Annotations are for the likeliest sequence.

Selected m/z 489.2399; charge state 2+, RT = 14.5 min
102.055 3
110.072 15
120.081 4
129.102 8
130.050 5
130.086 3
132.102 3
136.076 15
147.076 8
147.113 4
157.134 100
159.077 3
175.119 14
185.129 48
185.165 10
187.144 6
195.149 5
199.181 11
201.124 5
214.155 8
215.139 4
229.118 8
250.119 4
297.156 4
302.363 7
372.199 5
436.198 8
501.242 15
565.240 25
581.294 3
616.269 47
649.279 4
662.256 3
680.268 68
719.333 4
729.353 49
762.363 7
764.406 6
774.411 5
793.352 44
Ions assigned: 175.119: y1 +R | 436.198: y3 +NM(+15.99) | 565.240: y4 +E | 680.268: y5 +D | 793.352: y6 +I | 185.129: b2 +AL | 372.199: y3-CH4SO | 501.242: y4-CH4SO | 616.269: y5-CH4SO | 662.256: y5-H2O | 729.353: y6-CH4SO | 157.134: a2 | 201.124: int. ID-CO | 229.118: int. ID | 102.055: Imm-E
Ranked matches:
* ALIDENM(+15.99)R: 99%
Mods: oxidation on M7
Elemental formula: C39H68N12O15S
Calculated monoisotopic mass: 976.4648 Da
Error: +0.5 ppm
Backbone bonds with an ion: 5 of 7
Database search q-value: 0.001
Protein: Cell shape-determining protein MreC (mreC, A0A0C9NKP6)
Species: Legionella pneumophila
Neutral mass: 976.465 Da

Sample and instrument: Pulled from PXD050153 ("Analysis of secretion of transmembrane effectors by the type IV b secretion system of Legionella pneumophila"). Sample: Legionella pneumophila. The digesting enzyme was trypsin. The instrument was Q Exactive, and the fragmentation method was HCD.